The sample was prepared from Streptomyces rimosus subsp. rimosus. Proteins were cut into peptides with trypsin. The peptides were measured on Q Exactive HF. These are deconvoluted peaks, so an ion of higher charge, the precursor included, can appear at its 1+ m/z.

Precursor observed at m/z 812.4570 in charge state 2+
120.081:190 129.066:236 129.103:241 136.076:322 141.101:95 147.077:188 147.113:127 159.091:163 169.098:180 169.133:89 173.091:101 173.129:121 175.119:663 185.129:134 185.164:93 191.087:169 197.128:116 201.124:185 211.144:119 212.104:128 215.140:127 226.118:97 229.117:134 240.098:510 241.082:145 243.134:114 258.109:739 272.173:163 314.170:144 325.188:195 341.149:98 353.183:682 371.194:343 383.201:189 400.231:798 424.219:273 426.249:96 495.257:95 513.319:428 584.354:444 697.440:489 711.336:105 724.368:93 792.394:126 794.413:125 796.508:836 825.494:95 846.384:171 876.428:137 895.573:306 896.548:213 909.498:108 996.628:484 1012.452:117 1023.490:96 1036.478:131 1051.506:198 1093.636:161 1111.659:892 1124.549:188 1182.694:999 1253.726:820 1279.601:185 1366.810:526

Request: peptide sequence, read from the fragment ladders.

In neutral form, the 2+ precursor at m/z 812.4570 has a mass of 1622.899 Da.

The y series is read from the C-terminus and starts from water plus a proton (19.018):
y1 175.119: +156.101 = R
y3 400.231: +225.112 = a gap that may be P + Q (this step gives no order)
y4 513.319: +113.088 = L/I
y5 584.354: +71.035 = A
y6 697.440: +113.086 = L/I
y7 796.508: +99.068 = V
y8 895.573: +99.065 = V
y9 996.628: +101.055 = T
y10 1111.659: +115.031 = D
y11 1182.694: +71.035 = A
y12 1253.726: +71.032 = A
y13 1366.810: +113.084 = L/I
Subtract the last y ion from the whole peptide (MH+): 257.10 = a gap that may be A + W, or C(+57.02) + P, or E + Q (this step gives no order)

b-ion series, N-terminus onward, starting at 1.007 (a proton):
b2 258.109: +257.102 = a gap that may be A + W, or C(+57.02) + P, or E + Q (this step gives no order)
b3 371.194: +113.085 = L/I

Together the steps give (257.102 Da)LAADTVVLAL(225.112 Da)R, with each open stretch written as its mass. L is written for L/I.

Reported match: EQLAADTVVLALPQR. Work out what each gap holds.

257.102: EQ, 257.101 by calculation
225.112: PQ, 225.111 by calculation
Its calculated mass is 1622.899 Da, and the precursor gives 1622.899.

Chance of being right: 0.99
Peak assignments:
| m/z | ion |
|---|---|
| 173.13 | int. TV-28 |
| 175.12 | y1 |
| 185.13 | int. LA |
| 201.12 | int. TV |
| 211.14 | int. LP |
| 226.12 | int. PQ |
| 240.10 | b2-18 |
| 241.08 | b2-17 |
| 258.11 | b2 |
| 353.18 | b3-18 |
| 371.19 | b3 |
| 383.20 | y3-17 |
| 400.23 | y3 |
| 424.22 | b4-18 |
| 495.26 | b5-18 |
| 513.32 | y4 |
| 584.35 | y5 |
| 697.44 | y6 |
| 711.34 | b7-18 |
| 796.51 | y7 |
| 895.57 | y8 |
| 996.63 | y9 |
| 1093.64 | y10-18 |
| 1111.66 | y10 |
| 1182.69 | y11 |
| 1253.73 | y12 |
| 1366.81 | y13 |